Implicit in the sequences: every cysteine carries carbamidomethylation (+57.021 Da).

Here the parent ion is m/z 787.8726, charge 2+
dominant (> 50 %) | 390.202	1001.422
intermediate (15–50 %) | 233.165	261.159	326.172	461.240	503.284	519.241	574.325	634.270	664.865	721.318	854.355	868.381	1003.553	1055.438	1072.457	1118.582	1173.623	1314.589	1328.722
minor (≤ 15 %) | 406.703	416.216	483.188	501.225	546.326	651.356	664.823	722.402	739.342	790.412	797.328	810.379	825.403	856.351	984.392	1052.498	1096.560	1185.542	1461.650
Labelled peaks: 519.241 -> y4+ | 634.270 -> y5+ | 797.328 -> y6+ | 854.355 -> y7+ | 1001.422 -> y8+ | 1072.457 -> y9+ | 1185.542 -> y10+ | 1314.589 -> y11+ | 1461.650 -> y12+ | 261.159 -> b2+ | 390.202 -> b3+ | 503.284 -> b4+ | 574.325 -> b5+ | 501.225 -> y4-H2O+ | 984.392 -> y8-NH3+ | 1055.438 -> y9-NH3+ | 233.165 -> a2+ | 546.326 -> a5+ | 461.240 -> internal FELA | 483.188 -> internal FGYD
Assignment: IFELAFGYDKQED, 99%
Precursor mass error: +0.4 ppm
Explained intensity: 58%
Bond coverage: 9 of 12
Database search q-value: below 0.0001

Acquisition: This one is from Arabidopsis thaliana. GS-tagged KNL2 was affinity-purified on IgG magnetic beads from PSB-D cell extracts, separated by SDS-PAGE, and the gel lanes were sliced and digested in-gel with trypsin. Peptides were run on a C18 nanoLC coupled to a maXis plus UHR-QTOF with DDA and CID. Sample conditions: extract: IgG bead affinity purification, in-gel tryptic digest. The digestion used trypsin. Acquisition was done on maXis.